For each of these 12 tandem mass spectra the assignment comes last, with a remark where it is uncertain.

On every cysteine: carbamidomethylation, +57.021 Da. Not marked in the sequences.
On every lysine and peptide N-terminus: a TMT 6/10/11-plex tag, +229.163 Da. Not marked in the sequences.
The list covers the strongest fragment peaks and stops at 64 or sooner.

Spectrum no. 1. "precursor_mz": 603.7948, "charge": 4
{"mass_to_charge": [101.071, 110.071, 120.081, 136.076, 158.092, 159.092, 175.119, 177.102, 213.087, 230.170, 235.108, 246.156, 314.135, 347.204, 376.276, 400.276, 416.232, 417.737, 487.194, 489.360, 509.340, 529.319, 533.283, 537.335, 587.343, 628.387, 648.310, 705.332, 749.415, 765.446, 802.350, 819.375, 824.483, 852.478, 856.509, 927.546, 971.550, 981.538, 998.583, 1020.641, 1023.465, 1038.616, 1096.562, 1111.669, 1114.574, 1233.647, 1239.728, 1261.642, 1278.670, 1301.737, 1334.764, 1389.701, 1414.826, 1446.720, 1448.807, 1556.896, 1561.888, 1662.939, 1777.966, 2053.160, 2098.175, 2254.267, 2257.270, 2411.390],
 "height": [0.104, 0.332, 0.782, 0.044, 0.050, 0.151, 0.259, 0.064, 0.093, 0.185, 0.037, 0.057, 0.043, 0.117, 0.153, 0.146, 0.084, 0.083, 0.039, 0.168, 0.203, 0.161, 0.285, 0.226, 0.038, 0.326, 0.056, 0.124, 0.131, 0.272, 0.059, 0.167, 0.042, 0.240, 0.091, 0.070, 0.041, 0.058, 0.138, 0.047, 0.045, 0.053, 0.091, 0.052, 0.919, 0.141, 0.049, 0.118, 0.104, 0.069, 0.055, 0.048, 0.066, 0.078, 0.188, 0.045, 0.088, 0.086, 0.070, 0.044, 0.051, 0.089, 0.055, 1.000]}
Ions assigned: 175.119 y1 +R | 246.156 y2 +A | 347.204 y3 +T | 533.283 y4 +W | 648.310 y5 +D | 705.332 y6 +G | 819.375 y7 +N | 1023.465 y9 +GF | 416.232 b2 +EG | 529.319 b3 +L | 628.387 b4 +V | 765.446 b5 +H | 852.478 b6 +S | 1114.574 b8 +FD | 1261.642 b9 +F | 1389.701 b10 +Q | 1446.720 b11 +G | 158.092 y1-NH3 | 802.350 y7-NH3 | 417.737 b6-H2O(2+) | 981.538 b7-H2O | 1096.562 b8-H2O | 824.483 a6 | 1233.647 a9 | 235.108 internal SF | 487.194 internal HSFD | 101.071 imm. Q | 110.071 imm. H | 120.081 imm. F | 159.092 imm. W | 230.170 intact tag
Top hit: EGLVHSFDFQGFNGDWTAR (secure, 99%)
Theoretical neutral mass: 2411.1497 Da; From protein: Ammonium transporter Rh type C (RHCG, Q9UBD6)

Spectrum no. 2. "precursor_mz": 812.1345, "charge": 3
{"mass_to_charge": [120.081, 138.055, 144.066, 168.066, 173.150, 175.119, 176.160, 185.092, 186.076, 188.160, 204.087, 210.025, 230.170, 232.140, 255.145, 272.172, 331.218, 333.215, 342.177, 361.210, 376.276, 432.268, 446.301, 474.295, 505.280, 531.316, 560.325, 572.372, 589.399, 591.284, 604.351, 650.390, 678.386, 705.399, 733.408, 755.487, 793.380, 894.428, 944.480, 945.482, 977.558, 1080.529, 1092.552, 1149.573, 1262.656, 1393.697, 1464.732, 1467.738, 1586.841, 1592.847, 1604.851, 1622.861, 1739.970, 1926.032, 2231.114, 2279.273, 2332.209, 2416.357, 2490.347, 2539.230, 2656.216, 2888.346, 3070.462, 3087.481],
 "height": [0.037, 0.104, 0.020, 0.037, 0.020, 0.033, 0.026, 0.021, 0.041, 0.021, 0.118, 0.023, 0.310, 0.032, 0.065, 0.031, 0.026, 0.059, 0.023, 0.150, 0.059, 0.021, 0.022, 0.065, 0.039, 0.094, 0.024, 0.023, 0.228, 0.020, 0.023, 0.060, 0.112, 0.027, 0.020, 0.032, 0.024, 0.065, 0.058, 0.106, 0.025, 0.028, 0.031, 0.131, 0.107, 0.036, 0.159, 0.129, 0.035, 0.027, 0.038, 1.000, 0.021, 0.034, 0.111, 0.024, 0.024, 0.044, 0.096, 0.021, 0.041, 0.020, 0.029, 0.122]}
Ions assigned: 376.276 y1 +K | 733.408 b4 | 331.218 a1 | 120.081 imm. F | 230.170 intact tag
Top hit: EFLNLQDENQQLKK (uncertain, 60%)

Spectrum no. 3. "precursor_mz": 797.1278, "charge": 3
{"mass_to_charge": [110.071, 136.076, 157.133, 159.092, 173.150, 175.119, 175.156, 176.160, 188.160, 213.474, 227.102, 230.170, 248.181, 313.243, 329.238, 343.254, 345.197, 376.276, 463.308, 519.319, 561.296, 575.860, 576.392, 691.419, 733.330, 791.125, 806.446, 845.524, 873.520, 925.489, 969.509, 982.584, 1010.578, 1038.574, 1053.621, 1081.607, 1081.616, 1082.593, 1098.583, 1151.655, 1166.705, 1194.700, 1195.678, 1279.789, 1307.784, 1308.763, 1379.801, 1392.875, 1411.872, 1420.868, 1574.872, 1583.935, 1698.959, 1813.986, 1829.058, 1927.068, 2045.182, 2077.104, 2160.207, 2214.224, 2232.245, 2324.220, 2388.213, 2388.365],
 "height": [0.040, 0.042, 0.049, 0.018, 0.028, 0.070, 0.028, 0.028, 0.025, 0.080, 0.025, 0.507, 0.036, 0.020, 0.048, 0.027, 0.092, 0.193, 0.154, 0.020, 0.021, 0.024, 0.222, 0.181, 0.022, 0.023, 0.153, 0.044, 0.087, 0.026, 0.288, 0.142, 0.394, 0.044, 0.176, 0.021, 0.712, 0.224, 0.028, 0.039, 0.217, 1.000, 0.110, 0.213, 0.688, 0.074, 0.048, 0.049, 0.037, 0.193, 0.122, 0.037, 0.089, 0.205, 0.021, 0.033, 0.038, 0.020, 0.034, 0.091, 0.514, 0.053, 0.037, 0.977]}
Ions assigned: 376.276 y1 +K | 463.308 y2 +S | 576.392 y3 +L | 691.419 y4 +D | 806.446 y5 +D | 969.509 y6 +Y | 1082.593 y7 +I | 1195.678 y8 +I | 1308.763 y9 +L | 1379.801 y10 +A | 2045.182 y14 | 345.197 b1 +D | 873.520 b4 +NGK | 1010.578 b5 +H | 1081.616 b6 +A | 1194.700 b7 +L | 1307.784 b8 +I | 1420.868 b9 +I | 1583.935 b10 +Y | 1698.959 b11 +D | 1813.986 b12 +D | 1927.068 b13 +L | 845.524 a4 | 982.584 a5 | 1053.621 a6 | 1166.705 a7 | 1279.789 a8 | 1392.875 a9 | 791.125 prec-H2O(3+) | 110.071 imm. H | 136.076 imm. Y | 230.170 intact tag
Top hit: DNGKHALIIYDDLSK (secure, 99%)
Theoretical neutral mass: 2388.3621 Da; From protein: ATP synthase F(1) complex subunit alpha, mitochondrial (ATP5F1A, P25705)

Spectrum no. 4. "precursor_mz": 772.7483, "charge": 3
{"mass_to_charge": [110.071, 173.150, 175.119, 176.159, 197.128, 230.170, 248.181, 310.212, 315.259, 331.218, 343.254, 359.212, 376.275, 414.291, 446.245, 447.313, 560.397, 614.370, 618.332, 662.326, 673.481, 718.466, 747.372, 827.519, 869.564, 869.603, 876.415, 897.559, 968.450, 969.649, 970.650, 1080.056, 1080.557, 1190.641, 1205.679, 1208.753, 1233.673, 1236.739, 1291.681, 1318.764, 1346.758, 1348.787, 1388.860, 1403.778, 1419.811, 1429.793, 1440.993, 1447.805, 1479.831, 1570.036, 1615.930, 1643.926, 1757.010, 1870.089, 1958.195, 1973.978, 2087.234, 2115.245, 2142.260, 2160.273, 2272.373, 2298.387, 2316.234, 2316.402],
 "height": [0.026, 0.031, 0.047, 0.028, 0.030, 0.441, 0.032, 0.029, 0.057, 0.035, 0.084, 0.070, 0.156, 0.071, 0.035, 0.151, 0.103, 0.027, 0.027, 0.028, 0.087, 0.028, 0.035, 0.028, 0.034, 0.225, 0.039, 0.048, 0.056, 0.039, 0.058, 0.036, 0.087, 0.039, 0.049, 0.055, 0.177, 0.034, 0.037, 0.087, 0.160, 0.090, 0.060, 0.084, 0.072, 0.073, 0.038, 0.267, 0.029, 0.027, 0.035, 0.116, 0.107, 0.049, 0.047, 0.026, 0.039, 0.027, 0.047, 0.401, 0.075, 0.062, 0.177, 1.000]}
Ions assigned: 175.119 y1 +R | 968.450 y8 | 1973.978 y15 | 343.254 b1 +L | 414.291 b2 +A | 614.370 b4 +AE | 1348.787 b8 | 1479.831 b9 +M | 315.259 a1 | 2316.234 prec | 230.170 intact tag
Top hit: LAAEVYKDMPETSFTR (probable, 90%)
Theoretical neutral mass: 2315.2237 Da; From protein: Afadin (AFDN, P55196)

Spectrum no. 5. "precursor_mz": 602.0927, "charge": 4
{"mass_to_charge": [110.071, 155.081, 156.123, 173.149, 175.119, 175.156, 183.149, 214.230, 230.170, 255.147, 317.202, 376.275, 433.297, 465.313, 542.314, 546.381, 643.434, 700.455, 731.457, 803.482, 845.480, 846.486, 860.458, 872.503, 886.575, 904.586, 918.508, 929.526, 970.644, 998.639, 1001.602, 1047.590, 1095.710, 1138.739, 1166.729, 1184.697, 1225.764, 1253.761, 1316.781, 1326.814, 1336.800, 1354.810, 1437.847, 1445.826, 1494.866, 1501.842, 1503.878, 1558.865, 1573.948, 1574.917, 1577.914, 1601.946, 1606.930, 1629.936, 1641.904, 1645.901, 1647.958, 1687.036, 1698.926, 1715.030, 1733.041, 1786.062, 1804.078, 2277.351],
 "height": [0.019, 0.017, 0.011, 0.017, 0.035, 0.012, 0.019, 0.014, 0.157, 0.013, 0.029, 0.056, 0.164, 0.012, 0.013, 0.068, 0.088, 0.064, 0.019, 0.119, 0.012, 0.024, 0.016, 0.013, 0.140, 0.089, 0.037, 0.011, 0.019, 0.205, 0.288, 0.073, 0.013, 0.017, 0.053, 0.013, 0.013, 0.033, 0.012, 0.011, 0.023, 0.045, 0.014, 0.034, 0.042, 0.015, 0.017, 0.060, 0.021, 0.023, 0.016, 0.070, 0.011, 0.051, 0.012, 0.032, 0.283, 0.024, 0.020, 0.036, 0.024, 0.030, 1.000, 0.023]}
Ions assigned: 376.275 y1 +K | 433.297 y2 +G | 546.381 y3 +L | 643.434 y4 +P | 700.455 y5 +G | 317.202 b1 +S | 542.314 b3 +PQ | 998.639 b5 +VK | 1166.729 b7 +PA | 1253.761 b8 +S | 1354.810 b9 +T | 1501.842 b10 +M(+15.99) | 1558.865 b11 +G | 1336.800 b9-H2O | 1437.847 b10-CH4SO | 1494.866 b11-CH4SO | 1641.904 b12-CH4SO | 1698.926 b13-CH4SO | 970.644 a5 | 1138.739 a7 | 1225.764 a8 | 1326.814 a9 | 230.170 intact tag
Top hit: SPQVKPASTM(+15.99)GM(+15.99)GPLGK (secure, 99%)
Theoretical neutral mass: 2404.3427 Da; From protein: Treacle protein (TCOF1, Q13428)

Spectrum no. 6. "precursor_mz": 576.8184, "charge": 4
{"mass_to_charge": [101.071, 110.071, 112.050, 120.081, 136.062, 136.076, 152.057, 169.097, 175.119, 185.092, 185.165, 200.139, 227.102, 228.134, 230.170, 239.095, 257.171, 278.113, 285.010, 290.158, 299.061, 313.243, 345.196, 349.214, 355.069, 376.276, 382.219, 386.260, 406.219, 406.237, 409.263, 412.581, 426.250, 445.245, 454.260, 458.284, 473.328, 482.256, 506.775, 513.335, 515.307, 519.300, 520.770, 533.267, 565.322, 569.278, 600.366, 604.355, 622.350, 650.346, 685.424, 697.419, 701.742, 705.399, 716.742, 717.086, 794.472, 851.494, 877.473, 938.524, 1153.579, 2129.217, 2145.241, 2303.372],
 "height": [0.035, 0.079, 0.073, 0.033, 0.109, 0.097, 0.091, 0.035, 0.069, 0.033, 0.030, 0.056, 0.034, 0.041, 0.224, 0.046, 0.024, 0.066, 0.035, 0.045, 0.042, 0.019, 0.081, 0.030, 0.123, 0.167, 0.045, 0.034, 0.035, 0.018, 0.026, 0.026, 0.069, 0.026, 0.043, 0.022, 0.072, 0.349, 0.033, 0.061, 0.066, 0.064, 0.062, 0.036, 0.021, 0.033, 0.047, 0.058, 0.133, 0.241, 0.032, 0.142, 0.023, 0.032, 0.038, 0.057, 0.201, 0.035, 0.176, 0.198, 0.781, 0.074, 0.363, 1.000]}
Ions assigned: 376.276 y1 +K | 513.335 y2 +H | 257.171 y2(2+) | 600.366 y3 +S | 697.419 y4 +P | 349.214 y4(2+) | 794.472 y5 +P | 851.494 y6 +G | 426.250 y6(2+) | 938.524 y7 +S | 519.300 y8(2+) +V | 345.196 b1 +D | 482.256 b2 +H | 290.158 b3(2+) +P | 650.346 b4 +A | 382.219 b5(2+) +L | 877.473 b6 +N | 520.770 b7(2+) +Y | 569.278 b8-NH3(2+) | 454.260 a2 | 622.350 a4 | 110.071 imm. H | 136.076 imm. Y | 230.170 intact tag
Top hit: DHPALNYNIVSGPPSHK (secure, 99%)
Theoretical neutral mass: 2303.2428 Da; From protein: Serine palmitoyltransferase 1 (SPTLC1, O15269)

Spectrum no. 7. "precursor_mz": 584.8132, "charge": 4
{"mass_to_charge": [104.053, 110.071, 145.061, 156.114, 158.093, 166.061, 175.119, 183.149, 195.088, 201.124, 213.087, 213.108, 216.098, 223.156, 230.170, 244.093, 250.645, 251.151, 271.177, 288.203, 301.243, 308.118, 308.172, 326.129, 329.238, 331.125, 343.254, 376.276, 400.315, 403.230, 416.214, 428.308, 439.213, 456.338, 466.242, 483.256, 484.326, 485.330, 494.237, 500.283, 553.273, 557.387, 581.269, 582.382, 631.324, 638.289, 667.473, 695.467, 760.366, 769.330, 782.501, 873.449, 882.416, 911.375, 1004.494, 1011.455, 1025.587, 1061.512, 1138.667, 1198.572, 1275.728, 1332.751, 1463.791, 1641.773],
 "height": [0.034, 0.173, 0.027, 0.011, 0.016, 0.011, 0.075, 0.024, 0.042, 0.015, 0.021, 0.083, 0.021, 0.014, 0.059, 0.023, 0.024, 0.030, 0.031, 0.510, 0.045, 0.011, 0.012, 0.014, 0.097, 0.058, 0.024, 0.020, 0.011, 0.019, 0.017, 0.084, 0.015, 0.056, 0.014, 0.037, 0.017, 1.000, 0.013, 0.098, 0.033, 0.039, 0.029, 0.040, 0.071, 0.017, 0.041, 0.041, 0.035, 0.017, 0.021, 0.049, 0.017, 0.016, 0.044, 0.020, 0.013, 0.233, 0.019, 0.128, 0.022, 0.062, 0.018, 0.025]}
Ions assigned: 175.119 y1 +R | 288.203 y2 +L | 403.230 y3 +D | 500.283 y4 +P | 250.645 y4(2+) | 631.324 y5 +M | 760.366 y6 +E | 873.449 y7 +L | 1004.494 y8 +M | 1061.512 y9 +G | 1198.572 y10 +H | 1641.773 y15 | 329.238 b1 +V | 428.308 b2 +V | 485.330 b3 +G | 582.382 b4 +P | 695.467 b5 +I | 782.501 b6 +S | 1025.587 b9 +GAD | 1138.667 b10 +L | 1275.728 b11 +H | 1332.751 b12 +G | 1463.791 b13 +M | 158.093 y1-NH3 | 271.177 y2-NH3 | 483.256 y4-NH3 | 494.237 y8-NH3(2+) | 301.243 a1 | 400.315 a2 | 667.473 a5 | 145.061 internal SG | 195.088 internal HG | 201.124 internal IS | 213.087 internal PD | 216.098 internal SGA | 223.156 internal LH-CO | 244.093 internal GAD | 251.151 internal LH | 308.172 internal LHG | 326.129 internal HGM | 331.125 internal SGAD | 439.213 internal LHGM | 104.053 imm. M | 110.071 imm. H | 230.170 intact tag
Top hit: VVGPISGADLHGMLEMPDLR (secure, 99%)
Theoretical neutral mass: 2335.2231 Da; From protein: Desmoglein-1 (DSG1, Q02413)

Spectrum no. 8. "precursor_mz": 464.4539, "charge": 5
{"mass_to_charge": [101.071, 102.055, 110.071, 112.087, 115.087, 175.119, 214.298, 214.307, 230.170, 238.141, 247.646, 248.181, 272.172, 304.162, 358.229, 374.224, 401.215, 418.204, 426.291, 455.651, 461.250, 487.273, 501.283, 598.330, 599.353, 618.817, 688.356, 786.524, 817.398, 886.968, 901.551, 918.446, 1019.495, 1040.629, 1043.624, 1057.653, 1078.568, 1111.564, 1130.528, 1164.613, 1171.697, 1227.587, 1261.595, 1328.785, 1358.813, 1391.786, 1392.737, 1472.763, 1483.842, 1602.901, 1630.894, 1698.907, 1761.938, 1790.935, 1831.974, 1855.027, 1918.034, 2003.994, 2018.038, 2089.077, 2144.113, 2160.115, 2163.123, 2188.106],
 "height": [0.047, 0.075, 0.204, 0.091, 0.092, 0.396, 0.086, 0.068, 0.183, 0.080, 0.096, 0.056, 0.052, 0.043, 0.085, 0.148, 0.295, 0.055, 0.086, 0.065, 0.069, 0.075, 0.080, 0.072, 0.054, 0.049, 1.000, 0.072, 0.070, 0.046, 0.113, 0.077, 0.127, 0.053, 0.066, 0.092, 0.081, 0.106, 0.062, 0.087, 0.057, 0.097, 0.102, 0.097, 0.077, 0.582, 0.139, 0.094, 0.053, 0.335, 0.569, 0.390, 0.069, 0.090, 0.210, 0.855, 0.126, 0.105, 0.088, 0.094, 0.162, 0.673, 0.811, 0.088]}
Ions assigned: 175.119 y1 +R | 304.162 y2 +E | 401.215 y3 +P | 688.356 y5 +MR | 817.398 y6 +E | 918.446 y7 +T | 1019.495 y8 +T | 1261.595 y10 +NQ | 1831.974 y13 +GKR | 2018.038 y15 +GE | 358.229 b2 +AG | 487.273 b3 +E | 901.551 b5 +GK | 1057.653 b6 +R | 1171.697 b7 +N | 501.283 b10(3+) +QTT | 1630.894 b11 +E | 1761.938 b12 +M | 1918.034 b13 +R | 2144.113 b15 +PE | 1130.528 y9-NH3 | 1040.629 b6-NH3 | 1483.842 b10-H2O | 1602.901 a11 | 101.071 imm. Q | 102.055 imm. E | 112.087 imm. R-NH3 | 230.170 intact tag
Top hit: AGEGKRNQTTEMRPER (secure, 99%)
Theoretical neutral mass: 2317.2327 Da; From protein: Cornulin (CRNN, Q9UBG3)

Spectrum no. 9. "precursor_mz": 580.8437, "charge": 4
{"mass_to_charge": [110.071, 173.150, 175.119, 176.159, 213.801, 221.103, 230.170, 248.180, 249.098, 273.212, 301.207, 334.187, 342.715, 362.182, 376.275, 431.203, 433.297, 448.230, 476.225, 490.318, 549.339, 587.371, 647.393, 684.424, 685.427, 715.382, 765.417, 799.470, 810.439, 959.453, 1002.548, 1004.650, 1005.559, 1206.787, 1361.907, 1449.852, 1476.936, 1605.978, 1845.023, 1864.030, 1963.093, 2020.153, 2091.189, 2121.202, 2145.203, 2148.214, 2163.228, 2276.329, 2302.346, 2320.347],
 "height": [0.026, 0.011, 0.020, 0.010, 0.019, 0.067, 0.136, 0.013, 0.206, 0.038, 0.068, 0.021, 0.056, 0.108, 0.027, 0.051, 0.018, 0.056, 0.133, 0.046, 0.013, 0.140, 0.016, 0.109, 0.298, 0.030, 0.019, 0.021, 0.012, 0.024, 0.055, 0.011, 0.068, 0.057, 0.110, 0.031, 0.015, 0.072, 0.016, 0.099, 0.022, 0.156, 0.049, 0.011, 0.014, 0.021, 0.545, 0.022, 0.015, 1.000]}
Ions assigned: 376.275 y1 +K | 647.393 y4 +AAE | 1004.650 y5 +K | 1361.907 y6 +K | 1476.936 y7 +D | 1605.978 y8 +E | 2020.153 y12 | 301.207 b1 +A | 715.382 b5 | 959.453 b7 +ED | 273.212 a1 | 2320.347 prec | 230.170 intact tag
Top hit: APTTDEDKKAAEK (probable, 90%)
Theoretical neutral mass: 2319.3457 Da

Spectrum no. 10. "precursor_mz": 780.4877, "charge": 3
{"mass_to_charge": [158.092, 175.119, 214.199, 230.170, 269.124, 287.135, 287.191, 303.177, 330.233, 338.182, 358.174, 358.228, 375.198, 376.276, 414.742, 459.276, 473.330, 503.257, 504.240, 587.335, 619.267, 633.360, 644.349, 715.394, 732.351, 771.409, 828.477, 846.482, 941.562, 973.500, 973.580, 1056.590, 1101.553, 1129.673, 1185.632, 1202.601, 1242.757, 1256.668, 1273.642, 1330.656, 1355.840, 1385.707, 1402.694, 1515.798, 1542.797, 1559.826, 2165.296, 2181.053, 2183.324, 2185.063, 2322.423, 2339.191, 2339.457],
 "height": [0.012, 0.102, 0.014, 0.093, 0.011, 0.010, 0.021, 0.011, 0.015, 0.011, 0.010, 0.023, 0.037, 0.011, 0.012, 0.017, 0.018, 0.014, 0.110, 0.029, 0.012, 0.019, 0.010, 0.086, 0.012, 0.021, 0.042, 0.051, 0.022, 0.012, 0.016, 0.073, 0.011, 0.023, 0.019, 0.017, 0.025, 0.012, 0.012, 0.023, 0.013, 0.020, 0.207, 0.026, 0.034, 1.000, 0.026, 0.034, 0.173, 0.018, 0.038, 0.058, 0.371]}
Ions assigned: 376.276 y1 +K | 473.330 y2 +P | 287.191 b1 +G | 973.580 b5 | 1129.673 b7 +VG | 1242.757 b8 +L | 1355.840 b9 +I | 2339.457 prec | 230.170 intact tag
Top hit: GKNNTVGLIQLNRPK (probable, 90%)
Theoretical neutral mass: 2338.4417 Da; From protein: Enoyl-CoA hydratase, mitochondrial (ECHS1, P30084)

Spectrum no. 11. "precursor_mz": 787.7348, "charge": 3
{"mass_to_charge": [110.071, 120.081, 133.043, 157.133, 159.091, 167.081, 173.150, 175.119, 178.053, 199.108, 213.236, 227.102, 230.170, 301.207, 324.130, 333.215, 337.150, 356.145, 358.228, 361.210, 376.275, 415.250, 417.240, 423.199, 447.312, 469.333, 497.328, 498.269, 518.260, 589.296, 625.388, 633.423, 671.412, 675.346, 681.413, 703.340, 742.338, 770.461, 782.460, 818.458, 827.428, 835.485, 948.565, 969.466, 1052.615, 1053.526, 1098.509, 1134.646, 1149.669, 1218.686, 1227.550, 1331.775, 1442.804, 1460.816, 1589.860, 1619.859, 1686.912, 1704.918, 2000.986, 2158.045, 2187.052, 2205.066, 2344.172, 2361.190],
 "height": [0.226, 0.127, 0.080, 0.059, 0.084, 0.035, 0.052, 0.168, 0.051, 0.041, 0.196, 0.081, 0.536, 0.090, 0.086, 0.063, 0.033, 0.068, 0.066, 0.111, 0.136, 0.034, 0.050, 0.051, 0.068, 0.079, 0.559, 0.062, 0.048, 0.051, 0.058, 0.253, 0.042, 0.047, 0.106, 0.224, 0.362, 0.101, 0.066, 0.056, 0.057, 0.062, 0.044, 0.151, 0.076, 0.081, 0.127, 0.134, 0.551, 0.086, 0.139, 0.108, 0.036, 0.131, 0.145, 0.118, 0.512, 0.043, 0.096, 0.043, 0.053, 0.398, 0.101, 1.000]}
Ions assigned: 175.119 y1 +R | 633.423 y3 +KT | 835.485 y5 +SD | 948.565 y6 +I | 1134.646 y7 +W | 1619.859 y11 | 2000.986 y14 +HED | 361.210 b1 +M | 498.269 b2 +H | 742.338 b4 +ED | 969.466 b6 +IN | 1098.509 b7 +E | 1227.550 b8 +E | 818.458 y5-NH3 | 333.215 a1 | 2361.190 prec | 110.071 imm. H | 159.091 imm. W | 230.170 intact tag
Top hit: MHEDINEEWISDKTR (secure, 99%)
Theoretical neutral mass: 2360.1836 Da; From protein: NADH-ubiquinone oxidoreductase 75 kDa subunit, mitochondrial (NDUFS1, P28331)

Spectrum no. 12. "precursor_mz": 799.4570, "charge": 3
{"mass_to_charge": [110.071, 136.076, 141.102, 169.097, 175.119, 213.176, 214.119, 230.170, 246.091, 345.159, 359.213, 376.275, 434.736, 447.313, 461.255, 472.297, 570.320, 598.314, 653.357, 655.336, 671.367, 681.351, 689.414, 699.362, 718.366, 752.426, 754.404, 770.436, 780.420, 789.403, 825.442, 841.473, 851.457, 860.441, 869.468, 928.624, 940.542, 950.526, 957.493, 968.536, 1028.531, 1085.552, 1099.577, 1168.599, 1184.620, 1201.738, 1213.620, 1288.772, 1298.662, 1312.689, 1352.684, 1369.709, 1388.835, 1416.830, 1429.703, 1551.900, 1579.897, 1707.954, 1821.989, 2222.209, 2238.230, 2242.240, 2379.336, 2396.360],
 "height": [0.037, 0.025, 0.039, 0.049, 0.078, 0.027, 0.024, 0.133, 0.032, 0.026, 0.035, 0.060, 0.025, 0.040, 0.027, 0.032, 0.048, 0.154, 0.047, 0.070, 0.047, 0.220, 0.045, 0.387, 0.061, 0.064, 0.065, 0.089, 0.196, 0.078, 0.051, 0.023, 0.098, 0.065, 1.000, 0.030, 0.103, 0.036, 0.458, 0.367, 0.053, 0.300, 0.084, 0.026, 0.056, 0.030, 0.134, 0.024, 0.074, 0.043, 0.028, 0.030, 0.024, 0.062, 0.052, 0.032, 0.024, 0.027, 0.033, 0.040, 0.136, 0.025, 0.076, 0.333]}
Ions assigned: 376.275 y1 +K | 447.313 y2 +A | 689.414 y4 +NQ | 598.314 y8(2+) | 359.213 b1 +E | 472.297 b2 +I | 928.624 b4 +VK | 1201.738 b6 +LC | 1288.772 b7 +S | 1416.830 b8 +Q | 1579.897 b9 +Y | 1707.954 b10 +Q | 1821.989 b11 +N | 1388.835 a8 | 1551.900 a9 | 2396.360 prec | 136.076 imm. Y | 230.170 intact tag
Top hit: EIVKLCSQYQNQAK (probable, 90%)
Theoretical neutral mass: 2395.3502 Da; From protein: Serine protease inhibitor Kazal-type 5 (SPINK5, Q9NQ38)

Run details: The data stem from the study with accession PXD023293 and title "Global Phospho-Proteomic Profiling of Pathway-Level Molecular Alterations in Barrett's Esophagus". The sample derives from Homo sapiens. The sample was digested using trypsin. The mass spectrometer used for acquisition was Q Exactive HF-X. The software merged each recognised isotope cluster into one peak at charge 1.